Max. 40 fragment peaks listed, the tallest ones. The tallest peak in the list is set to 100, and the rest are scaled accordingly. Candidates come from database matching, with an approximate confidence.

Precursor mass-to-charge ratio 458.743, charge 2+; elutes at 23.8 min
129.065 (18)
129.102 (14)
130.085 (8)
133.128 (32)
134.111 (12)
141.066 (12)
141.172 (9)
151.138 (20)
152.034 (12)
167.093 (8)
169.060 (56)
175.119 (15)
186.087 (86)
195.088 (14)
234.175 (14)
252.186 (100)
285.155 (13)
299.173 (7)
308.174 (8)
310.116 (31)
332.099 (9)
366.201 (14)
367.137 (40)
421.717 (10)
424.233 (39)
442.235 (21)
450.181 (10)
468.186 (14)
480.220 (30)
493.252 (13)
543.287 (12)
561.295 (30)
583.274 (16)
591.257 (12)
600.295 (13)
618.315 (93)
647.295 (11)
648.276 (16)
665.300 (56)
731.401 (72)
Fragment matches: y1-18 = 133.128, y1-17 = 134.111, y1 = 151.138, int GH-28 = 167.093, b2-17 = 169.060, b2 = 186.087, int GH = 195.088, y2-18 = 234.175, y2 = 252.186, b3 = 299.173, int LGH = 308.174, int HGD = 310.116, y7^2 = 366.201, int GHGD = 367.137, y8-17^2 = 421.717, y4 = 424.233, b5 = 493.252, y5-18 = 543.287, y5 = 561.295, y6-18 = 600.295, y6 = 618.315, b7-18 = 647.295, b7-17 = 648.276, b7 = 665.300, y7 = 731.401
First choice: GQLGHGDTK(+4) (confidence 99%)
Mods: a SILAC label on K9
Chemical formula: C37H57[2H]4N13O14
Calculated monoisotopic mass: 915.4712 Da
Order not shown by the fragments: G1-Q2, G6-D7

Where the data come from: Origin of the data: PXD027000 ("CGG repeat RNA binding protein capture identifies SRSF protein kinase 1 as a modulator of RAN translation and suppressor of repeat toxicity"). Organism(s): Homo sapiens. The sample: strain: HEK293T; material: cells; extract: FLAG pull-down of PP7-tagged RNA. Proteolytic enzyme: trypsin. Precursors were fragmented using HCD; instrument: Orbitrap Fusion.